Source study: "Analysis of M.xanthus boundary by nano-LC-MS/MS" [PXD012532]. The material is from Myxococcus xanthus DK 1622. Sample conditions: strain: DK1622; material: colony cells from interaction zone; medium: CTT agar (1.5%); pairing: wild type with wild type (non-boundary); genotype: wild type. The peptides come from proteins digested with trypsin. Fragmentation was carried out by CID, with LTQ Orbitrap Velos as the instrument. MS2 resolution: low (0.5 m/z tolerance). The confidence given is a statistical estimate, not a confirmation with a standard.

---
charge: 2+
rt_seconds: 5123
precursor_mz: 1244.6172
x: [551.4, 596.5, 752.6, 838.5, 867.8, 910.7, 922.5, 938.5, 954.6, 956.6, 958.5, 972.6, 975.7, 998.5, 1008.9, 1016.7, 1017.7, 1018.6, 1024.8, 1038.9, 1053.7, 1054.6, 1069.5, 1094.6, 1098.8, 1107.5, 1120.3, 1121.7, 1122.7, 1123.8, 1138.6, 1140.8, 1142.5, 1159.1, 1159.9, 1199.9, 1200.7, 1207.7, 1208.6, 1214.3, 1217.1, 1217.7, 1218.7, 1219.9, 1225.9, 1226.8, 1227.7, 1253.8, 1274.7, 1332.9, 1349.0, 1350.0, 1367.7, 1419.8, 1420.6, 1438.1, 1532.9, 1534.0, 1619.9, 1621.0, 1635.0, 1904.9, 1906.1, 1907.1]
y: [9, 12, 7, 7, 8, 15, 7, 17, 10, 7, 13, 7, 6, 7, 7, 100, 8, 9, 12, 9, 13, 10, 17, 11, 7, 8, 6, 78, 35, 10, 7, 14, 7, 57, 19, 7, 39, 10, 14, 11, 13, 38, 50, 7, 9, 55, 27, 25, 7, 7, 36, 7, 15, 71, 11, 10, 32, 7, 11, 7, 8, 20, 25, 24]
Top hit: SLSYYDQVIAINPNSANTYLNK
Confidence in the match: 90%
Modified residues: none
Molecular formula: C111H170N28O37
Calculated mass: 2487.2282 Da
Mass error: -3.3 ppm
Share of listed intensity explained: 39%
Bond coverage: 8 of 21
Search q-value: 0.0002
Taxon: Myxococcus xanthus
Observed mass: 2487.220 Da
Order not fixed by the main ion series: S1-V8, S15-A16, N17-K22
Fragment ions: 752.6 y6 | 910.7 y8 | 1024.8 y9 | 1121.7 y10 | 1349.0 y12 | 1419.8 y13 | 1532.9 y14 | 956.6 b8 | 1069.5 b9 | 1140.8 b10 | 1253.8 b11 | 1367.7 b12 | 1218.7 y11-NH3 | 596.5 b5-H2O | 938.5 b8-H2O | 1122.7 y10 isotope | 1219.9 y11-NH3 isotope | 1534.0 y14 isotope